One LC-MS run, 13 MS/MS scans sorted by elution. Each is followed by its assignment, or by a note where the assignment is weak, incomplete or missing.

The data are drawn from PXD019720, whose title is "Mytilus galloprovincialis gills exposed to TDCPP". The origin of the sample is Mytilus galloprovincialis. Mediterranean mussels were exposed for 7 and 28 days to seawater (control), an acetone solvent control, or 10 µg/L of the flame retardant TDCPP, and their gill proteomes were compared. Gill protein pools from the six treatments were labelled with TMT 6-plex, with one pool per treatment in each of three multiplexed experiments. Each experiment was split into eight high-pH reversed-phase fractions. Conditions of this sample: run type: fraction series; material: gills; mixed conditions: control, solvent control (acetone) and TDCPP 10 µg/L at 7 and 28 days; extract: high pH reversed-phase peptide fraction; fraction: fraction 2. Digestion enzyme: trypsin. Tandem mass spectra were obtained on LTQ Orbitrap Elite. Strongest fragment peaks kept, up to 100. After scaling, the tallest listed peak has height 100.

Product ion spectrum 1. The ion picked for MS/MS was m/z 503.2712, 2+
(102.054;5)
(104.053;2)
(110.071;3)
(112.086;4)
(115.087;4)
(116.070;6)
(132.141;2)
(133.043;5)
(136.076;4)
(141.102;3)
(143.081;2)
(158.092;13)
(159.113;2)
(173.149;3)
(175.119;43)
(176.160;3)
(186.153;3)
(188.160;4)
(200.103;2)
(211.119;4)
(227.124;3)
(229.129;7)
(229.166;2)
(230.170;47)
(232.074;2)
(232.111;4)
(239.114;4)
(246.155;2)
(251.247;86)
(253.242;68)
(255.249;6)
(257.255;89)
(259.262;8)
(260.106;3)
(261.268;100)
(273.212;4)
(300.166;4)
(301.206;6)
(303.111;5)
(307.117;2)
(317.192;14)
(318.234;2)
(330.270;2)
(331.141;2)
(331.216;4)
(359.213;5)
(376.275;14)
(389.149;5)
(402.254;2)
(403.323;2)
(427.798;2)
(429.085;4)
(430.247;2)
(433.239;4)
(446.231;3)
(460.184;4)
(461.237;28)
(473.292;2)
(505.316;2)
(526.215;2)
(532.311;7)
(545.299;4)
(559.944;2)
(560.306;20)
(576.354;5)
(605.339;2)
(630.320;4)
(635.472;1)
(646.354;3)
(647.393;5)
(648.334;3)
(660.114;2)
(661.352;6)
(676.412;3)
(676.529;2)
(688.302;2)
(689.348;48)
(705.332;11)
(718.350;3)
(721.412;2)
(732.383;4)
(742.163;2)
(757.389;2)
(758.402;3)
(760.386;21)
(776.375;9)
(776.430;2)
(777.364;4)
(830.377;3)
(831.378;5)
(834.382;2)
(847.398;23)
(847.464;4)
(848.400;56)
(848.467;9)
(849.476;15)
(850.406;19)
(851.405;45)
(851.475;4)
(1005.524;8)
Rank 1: [TMT6plex]-AC[Carbamidomethyl]VEAAR
Match probability: 99%
Explained intensity: 30%
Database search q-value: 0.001
Taxon: Mytilus galloprovincialis
Observed mass: 1004.528 Da
Order taken from the database: none
Annotation: 102.054: E immonium | 112.086: R-NH3 immonium | 133.043: C(cam) immonium | 158.092: y1-NH3 | 175.119: y1 | 229.129: y2-NH3 | 230.170: cleaved tag | 246.155: y2 | 273.212: a1 | 300.166: y3-NH3 | 301.206: b1 | 317.192: y3 | 389.149: C[Carbamidomethyl]VE internal | 433.239: a2 | 446.231: y4 | 460.184: C[Carbamidomethyl]VEA internal | 461.237: b2 | 532.311: a3 | 545.299: y5 | 560.306: b3 | 661.352: a4 | 688.302: y6-NH3 | 689.348: b4 | 705.332: y6 | 760.386: b5

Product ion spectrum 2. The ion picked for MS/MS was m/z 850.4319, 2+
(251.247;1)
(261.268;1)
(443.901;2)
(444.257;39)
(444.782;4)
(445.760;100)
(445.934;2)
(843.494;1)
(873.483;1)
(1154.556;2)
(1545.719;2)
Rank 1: [TMT6plex]-GSATPGAAQPESQNR
Match probability: 60%
Observed mass: 1698.849 Da
Annotation: 1154.556: y11

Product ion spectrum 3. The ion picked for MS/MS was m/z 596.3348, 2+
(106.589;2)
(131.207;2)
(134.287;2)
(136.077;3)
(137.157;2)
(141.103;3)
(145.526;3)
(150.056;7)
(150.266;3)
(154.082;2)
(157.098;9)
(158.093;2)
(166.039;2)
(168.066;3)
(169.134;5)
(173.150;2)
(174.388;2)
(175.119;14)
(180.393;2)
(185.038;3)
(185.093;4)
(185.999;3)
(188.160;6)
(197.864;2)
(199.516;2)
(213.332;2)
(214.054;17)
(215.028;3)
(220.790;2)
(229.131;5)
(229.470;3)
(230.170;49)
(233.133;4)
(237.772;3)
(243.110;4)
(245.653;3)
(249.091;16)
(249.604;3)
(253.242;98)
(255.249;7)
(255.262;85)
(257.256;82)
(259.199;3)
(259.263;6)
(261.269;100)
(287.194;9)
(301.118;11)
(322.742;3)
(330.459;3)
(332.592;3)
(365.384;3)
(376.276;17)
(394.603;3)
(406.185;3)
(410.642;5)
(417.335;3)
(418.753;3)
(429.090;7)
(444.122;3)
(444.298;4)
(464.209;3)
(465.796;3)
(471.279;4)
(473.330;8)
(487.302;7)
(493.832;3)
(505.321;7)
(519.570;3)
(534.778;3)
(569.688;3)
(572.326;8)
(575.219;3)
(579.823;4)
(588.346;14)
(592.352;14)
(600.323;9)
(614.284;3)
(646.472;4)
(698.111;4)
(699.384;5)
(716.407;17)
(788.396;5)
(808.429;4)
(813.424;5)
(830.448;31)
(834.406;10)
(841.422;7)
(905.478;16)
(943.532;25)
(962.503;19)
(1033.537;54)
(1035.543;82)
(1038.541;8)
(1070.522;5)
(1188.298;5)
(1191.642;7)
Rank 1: [TMT6plex]-GPSESEK[TMT6plex]
Match probability: 90%
Explained intensity: 13%
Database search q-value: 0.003
Taxon: Mytilus galloprovincialis
Observed mass: 1190.655 Da
Order taken from the database: none
Annotation: 230.170: cleaved tag | 259.199: a1 | 287.194: b1 | 376.276: y1 | 471.279: b3 | 505.321: y2 | 572.326: a4 | 592.352: y3 | 600.323: b4 | 808.429: y5 | 905.478: y6

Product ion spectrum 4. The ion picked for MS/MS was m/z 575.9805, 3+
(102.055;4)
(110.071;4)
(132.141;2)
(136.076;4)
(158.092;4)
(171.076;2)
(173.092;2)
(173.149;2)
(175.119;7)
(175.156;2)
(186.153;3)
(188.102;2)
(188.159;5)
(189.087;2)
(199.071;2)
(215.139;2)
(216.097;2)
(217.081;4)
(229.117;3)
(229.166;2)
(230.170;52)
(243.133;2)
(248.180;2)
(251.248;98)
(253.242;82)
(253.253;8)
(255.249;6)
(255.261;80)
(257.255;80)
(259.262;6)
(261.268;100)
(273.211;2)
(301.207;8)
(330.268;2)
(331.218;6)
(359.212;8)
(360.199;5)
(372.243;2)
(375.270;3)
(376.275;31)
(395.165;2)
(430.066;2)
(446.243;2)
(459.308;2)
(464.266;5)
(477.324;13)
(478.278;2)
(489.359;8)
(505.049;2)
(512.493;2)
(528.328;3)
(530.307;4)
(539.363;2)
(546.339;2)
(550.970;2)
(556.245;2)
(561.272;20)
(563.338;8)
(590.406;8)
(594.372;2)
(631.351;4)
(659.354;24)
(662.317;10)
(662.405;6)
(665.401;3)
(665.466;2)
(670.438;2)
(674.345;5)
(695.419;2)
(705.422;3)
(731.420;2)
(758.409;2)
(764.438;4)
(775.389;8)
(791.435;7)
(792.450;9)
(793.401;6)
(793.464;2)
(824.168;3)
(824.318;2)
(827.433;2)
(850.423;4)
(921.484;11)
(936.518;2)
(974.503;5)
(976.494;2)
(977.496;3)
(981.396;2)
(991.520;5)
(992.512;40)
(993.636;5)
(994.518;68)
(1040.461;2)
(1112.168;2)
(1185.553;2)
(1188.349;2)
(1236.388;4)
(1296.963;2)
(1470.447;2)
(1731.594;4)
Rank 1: [TMT6plex]-AATGEVSESTSTK[TMT6plex]
Match probability: 90%
Explained intensity: 15%
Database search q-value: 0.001
Taxon: Mytilus galloprovincialis
Observed mass: 1724.920 Da
Order taken from the database: T3-G4, V6-E8, T10-S11
Annotation: 102.055: E immonium | 230.170: cleaved tag | 273.211: a1 | 301.207: b1 | 372.243: b2 | 376.275: y1 | 459.308: y2-H2O | 477.324: y2 | 530.307: b4 | 546.339: y3-H2O | 659.354: b5 | 665.401: y4 | 974.503: b8

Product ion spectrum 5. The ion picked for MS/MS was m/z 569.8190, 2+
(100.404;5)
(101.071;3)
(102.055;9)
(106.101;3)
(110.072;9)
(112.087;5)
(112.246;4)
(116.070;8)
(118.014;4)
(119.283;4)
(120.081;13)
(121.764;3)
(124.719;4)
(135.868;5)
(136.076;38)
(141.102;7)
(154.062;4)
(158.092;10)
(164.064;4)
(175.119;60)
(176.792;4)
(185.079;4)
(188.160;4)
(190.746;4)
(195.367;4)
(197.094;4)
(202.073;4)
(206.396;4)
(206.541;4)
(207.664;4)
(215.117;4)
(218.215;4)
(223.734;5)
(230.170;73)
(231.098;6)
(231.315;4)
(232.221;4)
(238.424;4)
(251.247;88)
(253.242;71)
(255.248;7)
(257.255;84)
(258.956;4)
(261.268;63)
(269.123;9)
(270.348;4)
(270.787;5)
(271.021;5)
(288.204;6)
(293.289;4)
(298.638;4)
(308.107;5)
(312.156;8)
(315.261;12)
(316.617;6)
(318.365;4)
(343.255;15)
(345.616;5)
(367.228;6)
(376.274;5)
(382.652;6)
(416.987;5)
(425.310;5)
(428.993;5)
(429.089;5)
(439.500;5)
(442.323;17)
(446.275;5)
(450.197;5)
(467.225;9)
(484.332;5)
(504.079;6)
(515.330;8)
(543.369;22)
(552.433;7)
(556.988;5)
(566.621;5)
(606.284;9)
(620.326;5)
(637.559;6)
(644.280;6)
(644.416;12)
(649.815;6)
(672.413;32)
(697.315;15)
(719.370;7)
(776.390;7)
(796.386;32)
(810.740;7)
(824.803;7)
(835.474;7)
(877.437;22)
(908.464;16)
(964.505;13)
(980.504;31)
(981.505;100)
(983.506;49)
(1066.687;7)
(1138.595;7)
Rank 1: [TMT6plex]-IVTEYER
Match probability: 98%
Explained intensity: 29%
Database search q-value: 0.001
Observed mass: 1137.623 Da
Order taken from the database: none
Annotation: 102.055: E immonium | 112.087: R-NH3 immonium | 136.076: Y immonium | 158.092: y1-NH3 | 175.119: y1 | 230.170: cleaved tag | 298.638: y4^2 | 315.261: a1 | 343.255: b1 | 442.323: b2 | 450.197: y3-NH3 | 467.225: y3 | 543.369: b3 | 644.416: a4 | 672.413: b4 | 697.315: y5 | 796.386: y6 | 835.474: b5

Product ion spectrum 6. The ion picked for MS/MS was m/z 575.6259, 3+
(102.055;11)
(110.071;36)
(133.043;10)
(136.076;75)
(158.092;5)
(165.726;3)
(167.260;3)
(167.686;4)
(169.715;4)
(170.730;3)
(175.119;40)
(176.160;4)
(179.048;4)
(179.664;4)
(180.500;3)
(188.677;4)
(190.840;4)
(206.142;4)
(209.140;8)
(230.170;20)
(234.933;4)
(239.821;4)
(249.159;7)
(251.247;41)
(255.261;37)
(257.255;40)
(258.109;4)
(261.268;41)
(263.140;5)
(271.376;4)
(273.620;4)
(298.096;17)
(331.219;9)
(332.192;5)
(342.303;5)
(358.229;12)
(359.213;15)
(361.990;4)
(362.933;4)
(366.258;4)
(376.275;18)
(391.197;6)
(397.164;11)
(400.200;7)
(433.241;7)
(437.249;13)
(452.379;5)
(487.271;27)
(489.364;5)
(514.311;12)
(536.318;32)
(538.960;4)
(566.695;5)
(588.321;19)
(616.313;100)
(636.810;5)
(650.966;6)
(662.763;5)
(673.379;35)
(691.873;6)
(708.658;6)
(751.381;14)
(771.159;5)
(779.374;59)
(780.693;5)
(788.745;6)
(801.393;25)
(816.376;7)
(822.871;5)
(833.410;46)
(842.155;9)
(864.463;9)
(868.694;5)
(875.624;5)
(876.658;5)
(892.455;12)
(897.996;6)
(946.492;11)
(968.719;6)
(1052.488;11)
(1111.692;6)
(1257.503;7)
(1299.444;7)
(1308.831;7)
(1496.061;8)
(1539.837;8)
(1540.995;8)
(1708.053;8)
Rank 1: [TMT6plex]-EQEYIC[Carbamidomethyl]HVYVR
Match probability: 99%
Explained intensity: 57%
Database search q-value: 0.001
Taxon: Mytilus galloprovincialis
Observed mass: 1723.856 Da
Order taken from the database: Y9-V10
Annotation: 102.055: E immonium | 110.071: H immonium | 133.043: C(cam) immonium | 136.076: Y immonium | 158.092: y1-NH3 | 175.119: y1 | 230.170: cleaved tag | 258.109: QE internal | 263.140: VY internal | 298.096: C[Carbamidomethyl]H internal | 331.219: a1 | 359.213: b1 | 397.164: C[Carbamidomethyl]HV internal | 400.200: HVY internal | 437.249: y3 | 487.271: b2 | 536.318: y4 | 588.321: a3 | 616.313: b3 | 673.379: y5 | 751.381: a4 | 779.374: b4 | 816.376: y6-NH3 | 833.410: y6 | 864.463: a5 | 892.455: b5 | 946.492: y7 | 1052.488: b6

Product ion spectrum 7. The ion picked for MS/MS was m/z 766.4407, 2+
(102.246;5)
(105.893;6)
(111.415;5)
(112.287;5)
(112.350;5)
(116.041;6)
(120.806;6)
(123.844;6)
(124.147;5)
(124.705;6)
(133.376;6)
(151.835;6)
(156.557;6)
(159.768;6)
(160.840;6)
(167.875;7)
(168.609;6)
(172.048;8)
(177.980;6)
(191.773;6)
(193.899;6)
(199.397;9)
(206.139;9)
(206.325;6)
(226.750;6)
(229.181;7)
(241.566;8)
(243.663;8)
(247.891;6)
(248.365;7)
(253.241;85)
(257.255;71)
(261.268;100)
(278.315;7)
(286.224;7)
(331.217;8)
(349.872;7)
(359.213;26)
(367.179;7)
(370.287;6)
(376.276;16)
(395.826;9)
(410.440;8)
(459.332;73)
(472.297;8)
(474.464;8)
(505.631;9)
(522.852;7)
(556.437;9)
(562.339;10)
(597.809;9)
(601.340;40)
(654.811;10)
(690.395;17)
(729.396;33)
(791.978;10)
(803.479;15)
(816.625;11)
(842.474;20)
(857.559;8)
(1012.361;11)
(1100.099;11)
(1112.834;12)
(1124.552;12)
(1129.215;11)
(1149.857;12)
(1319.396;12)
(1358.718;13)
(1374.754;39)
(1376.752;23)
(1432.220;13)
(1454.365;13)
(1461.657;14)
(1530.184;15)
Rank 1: [TMT6plex]-ELEQLQGEK[TMT6plex]
Match probability: 99%
Explained intensity: 18%
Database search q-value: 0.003
Taxon: Mytilus galloprovincialis
Observed mass: 1530.867 Da
Order taken from the database: G7-E8
Annotation: 331.217: a1 | 359.213: b1 | 376.276: y1 | 472.297: b2 | 562.339: y3 | 601.340: b3 | 690.395: y4 | 729.396: b4 | 803.479: y5 | 842.474: b5

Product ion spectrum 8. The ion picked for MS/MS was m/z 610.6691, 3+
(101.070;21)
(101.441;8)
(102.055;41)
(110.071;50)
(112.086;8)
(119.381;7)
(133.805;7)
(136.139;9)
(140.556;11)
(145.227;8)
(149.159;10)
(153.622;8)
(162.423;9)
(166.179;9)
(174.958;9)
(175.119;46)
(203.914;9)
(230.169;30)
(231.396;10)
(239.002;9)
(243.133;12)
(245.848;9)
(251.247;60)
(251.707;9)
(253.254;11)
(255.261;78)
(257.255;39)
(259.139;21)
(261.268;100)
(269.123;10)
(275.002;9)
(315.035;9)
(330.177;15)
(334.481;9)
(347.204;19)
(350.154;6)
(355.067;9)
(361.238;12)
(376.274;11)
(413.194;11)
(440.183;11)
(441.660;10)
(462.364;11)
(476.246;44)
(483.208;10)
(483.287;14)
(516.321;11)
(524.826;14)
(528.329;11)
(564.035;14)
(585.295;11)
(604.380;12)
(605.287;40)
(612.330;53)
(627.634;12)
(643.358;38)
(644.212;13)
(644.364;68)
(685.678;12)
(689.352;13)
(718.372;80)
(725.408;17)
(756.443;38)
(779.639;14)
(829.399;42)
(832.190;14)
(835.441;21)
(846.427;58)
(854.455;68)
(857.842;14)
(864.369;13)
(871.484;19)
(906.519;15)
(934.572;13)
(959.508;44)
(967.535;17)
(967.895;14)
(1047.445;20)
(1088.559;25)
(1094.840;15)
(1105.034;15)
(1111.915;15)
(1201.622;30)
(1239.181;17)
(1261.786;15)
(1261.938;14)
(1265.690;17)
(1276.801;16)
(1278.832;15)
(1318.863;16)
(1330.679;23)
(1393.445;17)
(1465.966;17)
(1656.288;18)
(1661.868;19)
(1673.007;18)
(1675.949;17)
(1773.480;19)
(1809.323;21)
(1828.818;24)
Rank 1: [TMT6plex]-NRELELQLEEATR
Match probability: 99%
Explained intensity: 35%
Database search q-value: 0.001
Observed mass: 1828.985 Da
Order taken from the database: N1-R2, E3-L4, A11-T12
Annotation: 101.070: Q immonium | 102.055: E immonium | 112.086: R-NH3 immonium | 175.119: y1 | 230.169: cleaved tag | 259.139: y2-NH3 | 330.177: y3-NH3 | 347.204: y3 | 476.246: y4 | 483.287: b2-NH3 | 605.287: y5 | 612.330: b3-NH3 | 718.372: y6 | 725.408: b4-NH3 | 829.399: y7-NH3 | 846.427: y7 | 854.455: b5-NH3 | 871.484: b5 | 959.508: y8 | 967.535: b6-NH3 | 1088.559: y9 | 1330.679: y11

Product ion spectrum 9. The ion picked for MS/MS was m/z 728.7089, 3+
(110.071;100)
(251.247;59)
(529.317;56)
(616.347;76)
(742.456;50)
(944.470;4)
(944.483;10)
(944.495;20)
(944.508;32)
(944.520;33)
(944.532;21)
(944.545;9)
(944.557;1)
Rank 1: [TMT6plex]-VAESHDADSVSDVLVGQAR
Match probability: 60%
Observed mass: 2183.105 Da
Annotation: 110.071: H immonium | 529.317: b3 | 616.347: b4 | 742.456: y7 | 944.520: y9

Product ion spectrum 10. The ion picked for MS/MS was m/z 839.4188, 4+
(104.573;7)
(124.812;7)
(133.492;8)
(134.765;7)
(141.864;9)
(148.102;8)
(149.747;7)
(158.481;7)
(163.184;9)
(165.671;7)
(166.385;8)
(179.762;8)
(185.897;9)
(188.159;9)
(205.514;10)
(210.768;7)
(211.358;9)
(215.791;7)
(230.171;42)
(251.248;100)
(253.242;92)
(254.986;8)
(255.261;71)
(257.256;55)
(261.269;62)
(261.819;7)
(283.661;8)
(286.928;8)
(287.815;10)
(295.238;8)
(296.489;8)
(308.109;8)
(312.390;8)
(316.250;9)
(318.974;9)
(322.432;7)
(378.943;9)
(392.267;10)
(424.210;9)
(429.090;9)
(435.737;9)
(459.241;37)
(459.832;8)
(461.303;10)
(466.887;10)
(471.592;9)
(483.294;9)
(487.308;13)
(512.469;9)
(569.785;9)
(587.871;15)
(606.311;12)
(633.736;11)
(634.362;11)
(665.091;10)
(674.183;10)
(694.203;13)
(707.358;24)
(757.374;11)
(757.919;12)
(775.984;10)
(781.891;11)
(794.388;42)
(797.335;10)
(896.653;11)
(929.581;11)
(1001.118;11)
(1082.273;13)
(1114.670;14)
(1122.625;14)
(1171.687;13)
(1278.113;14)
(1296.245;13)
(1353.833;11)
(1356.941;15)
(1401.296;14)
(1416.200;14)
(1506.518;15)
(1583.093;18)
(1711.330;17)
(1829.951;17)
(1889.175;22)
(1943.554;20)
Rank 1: [TMT6plex]-NDFTPAEEEQVRK[TMT6plex]ENEWC[Carbamidomethyl]EEK[TMT6plex]
Match probability: 90%
Explained intensity: 14%
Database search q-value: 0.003
Taxon: Mytilus galloprovincialis
Observed mass: 3353.646 Da
Order taken from the database: N1-D2, P5-W17, E19-K21
Annotation: 230.171: cleaved tag | 459.241: b2 | 487.308: y2-H2O | 606.311: b3 | 634.362: y3 | 707.358: b4 | 794.388: y4

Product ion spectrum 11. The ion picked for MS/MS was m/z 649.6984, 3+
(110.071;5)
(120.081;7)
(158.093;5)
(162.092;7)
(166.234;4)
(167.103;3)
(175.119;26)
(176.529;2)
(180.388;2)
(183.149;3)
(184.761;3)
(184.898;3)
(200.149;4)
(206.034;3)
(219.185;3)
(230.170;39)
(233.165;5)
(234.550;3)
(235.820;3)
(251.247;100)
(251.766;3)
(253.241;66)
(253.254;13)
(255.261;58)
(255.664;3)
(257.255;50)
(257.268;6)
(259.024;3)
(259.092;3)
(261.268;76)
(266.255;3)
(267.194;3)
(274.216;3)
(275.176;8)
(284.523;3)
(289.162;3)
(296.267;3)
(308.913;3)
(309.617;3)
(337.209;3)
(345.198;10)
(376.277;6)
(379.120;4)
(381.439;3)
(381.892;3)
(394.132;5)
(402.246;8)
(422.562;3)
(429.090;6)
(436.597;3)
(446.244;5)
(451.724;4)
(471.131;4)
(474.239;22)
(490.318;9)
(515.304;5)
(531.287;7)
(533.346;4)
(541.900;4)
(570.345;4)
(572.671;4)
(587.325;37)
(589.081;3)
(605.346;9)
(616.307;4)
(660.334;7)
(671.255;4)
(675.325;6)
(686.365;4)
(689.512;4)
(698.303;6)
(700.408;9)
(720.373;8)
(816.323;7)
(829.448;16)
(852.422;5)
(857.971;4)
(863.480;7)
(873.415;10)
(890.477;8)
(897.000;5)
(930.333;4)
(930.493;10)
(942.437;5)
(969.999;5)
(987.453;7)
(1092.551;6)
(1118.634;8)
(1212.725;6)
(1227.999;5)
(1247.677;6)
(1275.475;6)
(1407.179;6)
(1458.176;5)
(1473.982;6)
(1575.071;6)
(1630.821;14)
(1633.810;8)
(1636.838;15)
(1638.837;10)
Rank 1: [TMT6plex]-DELIETK[TMT6plex]EELNR
Match probability: 99%
Explained intensity: 23%
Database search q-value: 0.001
Taxon: Mytilus galloprovincialis
Observed mass: 1946.073 Da
Order taken from the database: none
Annotation: 158.093: y1-NH3 | 175.119: y1 | 230.170: cleaved tag | 289.162: y2 | 345.198: b1 | 402.246: y3 | 446.244: a2 | 474.239: b2 | 531.287: y4 | 587.325: b3 | 660.334: y5 | 700.408: b4 | 829.448: b5 | 930.493: b6 | 1118.634: y7 | 1247.677: y8

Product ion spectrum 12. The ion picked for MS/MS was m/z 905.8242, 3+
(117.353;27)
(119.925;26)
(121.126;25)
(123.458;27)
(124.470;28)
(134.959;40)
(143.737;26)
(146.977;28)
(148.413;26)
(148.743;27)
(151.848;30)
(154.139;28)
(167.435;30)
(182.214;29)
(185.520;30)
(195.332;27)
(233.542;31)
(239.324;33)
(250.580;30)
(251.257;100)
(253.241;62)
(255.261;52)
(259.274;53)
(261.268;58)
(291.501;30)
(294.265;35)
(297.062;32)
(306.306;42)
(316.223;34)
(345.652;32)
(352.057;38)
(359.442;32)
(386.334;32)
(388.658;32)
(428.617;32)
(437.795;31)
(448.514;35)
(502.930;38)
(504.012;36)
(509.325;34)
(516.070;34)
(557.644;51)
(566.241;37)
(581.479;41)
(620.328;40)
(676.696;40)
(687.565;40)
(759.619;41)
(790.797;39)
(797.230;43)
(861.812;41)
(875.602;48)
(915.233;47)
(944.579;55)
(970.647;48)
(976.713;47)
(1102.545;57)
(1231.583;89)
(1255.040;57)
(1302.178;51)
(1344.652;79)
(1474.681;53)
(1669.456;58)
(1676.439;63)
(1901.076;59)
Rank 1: [TMT6plex]-EK[TMT6plex]VELENALEQEQESLVNR
Match probability: 60%
Observed mass: 2714.451 Da
Annotation: 944.579: b4 | 1102.545: y9 | 1231.583: y10 | 1344.652: y11

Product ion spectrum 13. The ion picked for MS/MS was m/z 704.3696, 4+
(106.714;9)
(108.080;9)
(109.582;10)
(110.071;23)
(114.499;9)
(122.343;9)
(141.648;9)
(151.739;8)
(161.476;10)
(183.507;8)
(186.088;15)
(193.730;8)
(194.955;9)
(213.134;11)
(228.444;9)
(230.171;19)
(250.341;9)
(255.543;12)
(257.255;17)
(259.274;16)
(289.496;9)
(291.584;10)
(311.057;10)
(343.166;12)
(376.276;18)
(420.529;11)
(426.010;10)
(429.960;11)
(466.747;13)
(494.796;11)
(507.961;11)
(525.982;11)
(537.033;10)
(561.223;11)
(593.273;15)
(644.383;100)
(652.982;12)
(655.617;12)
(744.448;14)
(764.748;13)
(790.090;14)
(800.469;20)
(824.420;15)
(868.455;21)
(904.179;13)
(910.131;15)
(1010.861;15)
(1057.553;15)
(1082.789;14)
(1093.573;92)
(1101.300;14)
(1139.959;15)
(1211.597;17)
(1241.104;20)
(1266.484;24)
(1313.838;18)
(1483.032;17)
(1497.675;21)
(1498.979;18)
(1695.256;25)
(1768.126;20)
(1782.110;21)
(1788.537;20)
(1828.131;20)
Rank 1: [TMT6plex]-TVVDVGQELIDEGHPQSEEFK[TMT6plex]
Match probability: 90%
Explained intensity: 31%
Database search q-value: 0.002
Taxon: Mytilus galloprovincialis
Observed mass: 2813.449 Da
Order taken from the database: T1-D4, V5-G6, Q7-E8, L9-H14, P15-Q16, S17-F20
Annotation: 110.071: H immonium | 230.171: cleaved tag | 376.276: y1 | 644.383: b4 | 800.469: b6 | 868.455: y5 | 1057.553: b8 | 1093.573: y7 | 1211.597: b20-NH3^2